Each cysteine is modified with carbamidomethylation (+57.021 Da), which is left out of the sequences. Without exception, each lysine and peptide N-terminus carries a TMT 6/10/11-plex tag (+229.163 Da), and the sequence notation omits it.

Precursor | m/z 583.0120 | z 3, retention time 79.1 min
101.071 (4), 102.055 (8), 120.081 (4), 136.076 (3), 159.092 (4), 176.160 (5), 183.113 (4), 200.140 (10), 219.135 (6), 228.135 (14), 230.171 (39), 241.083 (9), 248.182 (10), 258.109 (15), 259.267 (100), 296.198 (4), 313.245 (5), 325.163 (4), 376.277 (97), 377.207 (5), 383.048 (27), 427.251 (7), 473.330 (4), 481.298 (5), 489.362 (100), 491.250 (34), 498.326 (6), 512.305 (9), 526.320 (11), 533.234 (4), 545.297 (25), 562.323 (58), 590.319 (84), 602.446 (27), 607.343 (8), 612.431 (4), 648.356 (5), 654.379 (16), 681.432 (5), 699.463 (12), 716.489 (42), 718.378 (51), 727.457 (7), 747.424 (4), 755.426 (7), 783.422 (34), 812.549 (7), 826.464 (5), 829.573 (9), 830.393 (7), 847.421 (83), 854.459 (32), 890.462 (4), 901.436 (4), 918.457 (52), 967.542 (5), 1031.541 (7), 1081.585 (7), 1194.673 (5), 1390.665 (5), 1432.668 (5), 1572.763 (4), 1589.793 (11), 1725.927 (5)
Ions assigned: 376.277 (y1); 489.362 (y2); 602.446 (y3); 716.489 (y4); 829.573 (y5); 377.207 (b1); 491.250 (b2); 590.319 (b3); 718.378 (b4); 847.421 (b5); 918.457 (b6); 1031.541 (b7); 699.463 (y4-NH3); 812.549 (y5-NH3); 427.251 (b2-CH4SO); 526.320 (b3-CH4SO); 654.379 (b4-CH4SO); 783.422 (b5-CH4SO); 830.393 (b5-NH3); 854.459 (b6-CH4SO); 901.436 (b6-NH3); 967.542 (b7-CH4SO); 1081.585 (b8-CH4SO); 1194.673 (b9-CH4SO); 562.323 (a3); 890.462 (a6); 200.140 (VQ-CO internal); 228.135 (VQ internal); 258.109 (QE internal); 101.071 (imm Q); 102.055 (imm E); 230.171 (cleaved tag)
Assignment: M[Oxidation]NVQEALNLLK
Match confidence: secure
Could also be: none in contention
Modifications: oxidation on M1
Precursor mass error: +1.5 ppm
Intensity explained: 74%
Bond coverage: 10 of 10
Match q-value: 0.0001
Protein match: Zinc-specific metallo-regulatory protein (zur, P54479)
Location: 1-11
Organism: Bacillus subtilis
Residues whose order the peaks leave open: none

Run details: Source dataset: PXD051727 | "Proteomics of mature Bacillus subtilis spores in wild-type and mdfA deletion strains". This one is from Bacillus subtilis PY79. Sample conditions: strain: PY79; material: mature spores; extract: high pH reversed-phase peptide fraction; fraction: 6. Proteins were digested with trypsin. Acquisition was done on Orbitrap Fusion.